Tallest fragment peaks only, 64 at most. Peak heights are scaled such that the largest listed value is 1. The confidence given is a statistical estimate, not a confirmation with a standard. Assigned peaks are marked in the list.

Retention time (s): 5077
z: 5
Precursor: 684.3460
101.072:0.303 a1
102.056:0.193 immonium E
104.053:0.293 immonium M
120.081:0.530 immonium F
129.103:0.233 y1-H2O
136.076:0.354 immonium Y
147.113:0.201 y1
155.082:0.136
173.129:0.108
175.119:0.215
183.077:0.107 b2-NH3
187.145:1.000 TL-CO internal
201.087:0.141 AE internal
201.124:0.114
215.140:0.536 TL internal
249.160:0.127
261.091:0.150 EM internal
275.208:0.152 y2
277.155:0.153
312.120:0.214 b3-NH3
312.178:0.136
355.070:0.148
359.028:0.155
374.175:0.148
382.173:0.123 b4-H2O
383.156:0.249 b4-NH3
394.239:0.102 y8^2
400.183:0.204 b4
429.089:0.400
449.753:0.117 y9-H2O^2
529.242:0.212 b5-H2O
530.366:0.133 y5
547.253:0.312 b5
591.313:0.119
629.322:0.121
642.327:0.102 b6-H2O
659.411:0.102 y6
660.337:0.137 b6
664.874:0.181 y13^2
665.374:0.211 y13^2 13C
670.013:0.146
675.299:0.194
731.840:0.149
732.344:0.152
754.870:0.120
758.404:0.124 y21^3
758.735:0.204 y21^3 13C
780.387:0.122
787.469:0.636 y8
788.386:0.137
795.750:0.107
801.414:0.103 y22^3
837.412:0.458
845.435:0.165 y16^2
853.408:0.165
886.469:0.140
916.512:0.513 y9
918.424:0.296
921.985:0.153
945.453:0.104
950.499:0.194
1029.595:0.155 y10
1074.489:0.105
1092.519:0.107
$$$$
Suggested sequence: QAEAFLNNQEYVLAHTEMPTTLEGAEAAIKK
Probability: 90%
Chemical formula: C150H237N39O50S | Calculated mass: 3416.6922 Da | Matched intensity: 63% | Backbone bonds with an ion: 14 of 30 | Taxon: Homo sapiens | Precursor neutral mass: 3416.694 Da | Order not fixed by the main ion series: Q1-A4, N7-Q9, Y11-H15, T16-M18, P19-T21, G24-A25, A27-I29

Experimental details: Biological source: Homo sapiens. Sample conditions: material: kidney tissue; method: LC-MS/MS, Q Exactive HF. Digestion protease: trypsin. The technique used to fragment the peptides was HCD.